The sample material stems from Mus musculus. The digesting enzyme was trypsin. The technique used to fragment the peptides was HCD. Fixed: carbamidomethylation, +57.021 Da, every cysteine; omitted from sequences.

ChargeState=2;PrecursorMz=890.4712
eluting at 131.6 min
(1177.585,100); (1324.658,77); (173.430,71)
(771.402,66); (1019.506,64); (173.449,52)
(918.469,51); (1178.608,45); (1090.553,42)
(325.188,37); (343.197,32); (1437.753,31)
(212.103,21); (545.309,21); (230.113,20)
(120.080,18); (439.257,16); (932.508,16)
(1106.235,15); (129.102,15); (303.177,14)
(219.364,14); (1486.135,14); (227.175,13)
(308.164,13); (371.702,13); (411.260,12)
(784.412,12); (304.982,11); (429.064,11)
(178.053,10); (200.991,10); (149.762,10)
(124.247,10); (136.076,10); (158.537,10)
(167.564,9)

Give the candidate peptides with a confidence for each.
QTLLFSATFPEEIQR
Conf.: 0.99
Competing matches: -

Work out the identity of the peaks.
303.177 is y2 +QR, 545.309 is y4 +EI, 771.402 is y6 +PE, 918.469 is y7 +F, 1019.506 is y8 +T, 1090.553 is y9 +A, 1177.585 is y10 +S, 1324.658 is y11 +F, 1437.753 is y12 +L, 230.113 is b2 +QT, 343.197 is b3 +L, 212.103 is b2-H2O, 325.188 is b3-H2O, 439.257 is b4-NH3, 227.175 is internal-LL, 120.080 is immonium F

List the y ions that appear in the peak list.
y2, y4, y6, y7, y8, y9, y10, y11 and y12.

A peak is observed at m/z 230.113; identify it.
mz=230.113; ion=b2; description=the first 2 residues (QT), charge 1+

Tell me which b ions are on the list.
b2 and b3.

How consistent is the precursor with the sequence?
The error is +4.2 ppm relative to the theoretical m/z of 890.4674.